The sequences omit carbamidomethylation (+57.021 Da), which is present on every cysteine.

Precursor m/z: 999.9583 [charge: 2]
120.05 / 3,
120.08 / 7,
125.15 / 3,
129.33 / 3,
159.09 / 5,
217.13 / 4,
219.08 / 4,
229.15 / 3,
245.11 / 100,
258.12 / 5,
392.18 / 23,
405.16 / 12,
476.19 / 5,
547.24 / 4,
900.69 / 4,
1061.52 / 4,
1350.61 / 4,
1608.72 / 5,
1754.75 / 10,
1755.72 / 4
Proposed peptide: AWM(ox)AAQDQPHENLVFPE
Assignment confidence: 0.90
Other possibilities: none
Chemical formula: C89H127N23O28S | Precursor error: +3.9 ppm | Share of listed intensity explained: 78% | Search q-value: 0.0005 | Protein: Photosystem II D2 protein (psbD, Q6YXN8) | Species: Physcomitrium patens | Specificity: one end was not made by the enzyme
Ions assigned: [(245.11, "y2"), (392.18, "y3"), (405.16, "b3"), (120.08, "immonium F"), (476.19, "b4"), (258.12, "b2"), (159.09, "immonium W"), (547.24, "b5"), (219.08, "internal M(ox)A")]

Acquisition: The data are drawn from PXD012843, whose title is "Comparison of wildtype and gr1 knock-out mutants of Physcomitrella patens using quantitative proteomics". The analysed material came from Physcomitrium patens. Sample details: material: protonema; treatment: low light; mixed genotypes: wild type background (plastid roGFP2 sensor line) and gr1 knockout. The peptides result from digestion with trypsin. Setup: Q Exactive, HCD.